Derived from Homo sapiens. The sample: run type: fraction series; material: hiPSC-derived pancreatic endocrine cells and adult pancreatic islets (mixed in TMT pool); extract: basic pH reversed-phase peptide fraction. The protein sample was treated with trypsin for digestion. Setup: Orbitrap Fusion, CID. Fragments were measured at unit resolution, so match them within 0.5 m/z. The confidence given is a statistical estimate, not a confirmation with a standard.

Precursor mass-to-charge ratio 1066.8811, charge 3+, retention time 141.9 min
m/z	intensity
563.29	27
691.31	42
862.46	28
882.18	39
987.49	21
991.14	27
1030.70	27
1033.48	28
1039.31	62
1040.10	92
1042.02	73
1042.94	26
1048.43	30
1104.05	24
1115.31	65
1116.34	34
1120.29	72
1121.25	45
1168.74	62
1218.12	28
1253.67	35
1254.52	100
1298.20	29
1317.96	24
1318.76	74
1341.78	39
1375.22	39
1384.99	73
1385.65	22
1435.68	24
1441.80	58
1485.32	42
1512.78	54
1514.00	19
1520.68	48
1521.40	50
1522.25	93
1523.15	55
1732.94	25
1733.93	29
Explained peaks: 563.29 y4, 862.46 y7, 991.14 y8, 1120.29 y9, 1435.68 y12, 1042.02 y18^2+, 1254.52 y22^2+, 1384.99 y25^2+, 691.31 b5, 987.49 b8, 1115.31 b9, 882.18 b15^2+, 1039.31 b18^2+, 1104.05 b19^2+, 1168.74 b20^2+, 1218.12 b21^2+, 1253.67 b22^2+, 1317.96 b23^2+, 1030.70 b18-H2O^2+ or b18-NH3^2+, 1033.48 y18-NH3^2+ or y18-H2O^2+, 1116.34 b9 isotope, 1121.25 y9 isotope
Shortlist:
  [+229.1629]-SLSSSPQAQPPRPAELSDEEVAELFQR isolated at M+1, 55%
  [+229.1629]-SLSSSPQAQ[+0.9840]PPRPAELSDEEVAELFQR, 30%
Protein: GRIP1-associated protein 1 (GRIPAP1, Q4V328) | Residues: 688-714 | Measured neutral mass: 3197.621 Da (M+1 peak)